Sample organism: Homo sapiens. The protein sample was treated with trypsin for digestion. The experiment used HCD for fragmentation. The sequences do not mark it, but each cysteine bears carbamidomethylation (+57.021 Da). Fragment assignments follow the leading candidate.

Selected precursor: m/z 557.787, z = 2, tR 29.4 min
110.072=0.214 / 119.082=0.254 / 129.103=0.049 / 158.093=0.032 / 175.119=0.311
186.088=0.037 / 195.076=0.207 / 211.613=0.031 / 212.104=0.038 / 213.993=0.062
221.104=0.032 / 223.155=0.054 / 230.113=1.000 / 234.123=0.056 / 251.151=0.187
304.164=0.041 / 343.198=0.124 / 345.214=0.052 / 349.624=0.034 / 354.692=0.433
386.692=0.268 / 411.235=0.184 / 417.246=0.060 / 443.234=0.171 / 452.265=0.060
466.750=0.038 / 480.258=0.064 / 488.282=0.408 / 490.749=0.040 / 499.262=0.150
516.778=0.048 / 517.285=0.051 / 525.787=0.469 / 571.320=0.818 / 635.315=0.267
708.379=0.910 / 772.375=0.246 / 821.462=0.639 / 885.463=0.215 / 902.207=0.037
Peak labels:
imm H: 110.072
y1-NH3: 158.093
y1: 175.119
b2-H2O: 212.104
internal LH-CO: 223.155
b2: 230.113
internal LH: 251.151
y2: 304.164
b3: 343.198
y6-CH4SO²⁺: 354.692
y6²⁺: 386.692
y7-CH4SO²⁺: 411.235
y3: 417.246
y7²⁺: 443.234
a4: 452.265
b4: 480.258
y4: 488.282
precursor-CH4SO²⁺: 525.787
y5-CH4SO: 571.320
y5: 635.315
y6-CH4SO: 708.379
y6: 772.375
y7-CH4SO: 821.462
y7: 885.463
Candidate peptides:
* TQLHM[+15.9949]ALER (prob. 99%)
Modifications: oxidation on M5 | Elemental formula: C46H79N15O15S | Monoisotopic mass: 1113.5601 Da | Protein match: Coiled-coil domain-containing protein 106 (CCDC106, Q9BWC9) | Organism: Homo sapiens | Measured neutral mass: 1113.559 Da | Order not shown by the fragments: T1-Q2